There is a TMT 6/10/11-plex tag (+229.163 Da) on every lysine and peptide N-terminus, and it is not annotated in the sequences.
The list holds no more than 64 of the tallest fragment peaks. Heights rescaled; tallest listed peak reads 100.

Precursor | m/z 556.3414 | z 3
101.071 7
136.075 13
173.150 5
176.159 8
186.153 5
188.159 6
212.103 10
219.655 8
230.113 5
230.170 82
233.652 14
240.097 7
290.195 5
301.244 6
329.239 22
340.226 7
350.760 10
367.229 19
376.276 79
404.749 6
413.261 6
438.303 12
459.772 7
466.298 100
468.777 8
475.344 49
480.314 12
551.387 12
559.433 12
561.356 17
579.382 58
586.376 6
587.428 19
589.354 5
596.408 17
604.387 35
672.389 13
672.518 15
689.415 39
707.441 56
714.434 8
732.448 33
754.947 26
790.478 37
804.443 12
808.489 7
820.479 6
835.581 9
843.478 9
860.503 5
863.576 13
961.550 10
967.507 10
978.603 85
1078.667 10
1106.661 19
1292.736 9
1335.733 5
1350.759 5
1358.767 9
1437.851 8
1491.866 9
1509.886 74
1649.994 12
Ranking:
1. KLYDQANK | 0.99
PTMs: only the fixed ones
Elemental formula: C67[13C]12H130N15[15N]3O20
Precursor error: +0.1 ppm
Bonds covered: 7 of 7
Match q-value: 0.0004
Observed mass: 1666.002 Da
Residues the ladder does not order: none
Peak labels: 101.071 imm. Q | 136.075 imm. Y | 230.170 cleaved tag | 350.760 b2^2+ | 376.276 y1 | 559.433 a1 | 561.356 y3 | 587.428 b1 | 589.354 b6^2+ | 672.389 y4-NH3 | 672.518 a2 | 689.415 y4 | 804.443 y5 | 835.581 a3 | 863.576 b3 | 967.507 y6 | 978.603 b4 | 1078.667 a5 | 1106.661 b5

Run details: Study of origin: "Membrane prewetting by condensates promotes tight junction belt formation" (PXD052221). Sample species: Canis lupus familiaris. APEX2 biotin-phenol labelling, SP3 digestion with trypsin, TMT10plex labelling, high-pH fractionation into 6 fractions, nanoLC on Orbitrap Fusion Lumos, data-dependent acquisition. Experimental condition: strain: MDCK-II. enzyme=trypsin. The spectra were recorded on Orbitrap Fusion Lumos.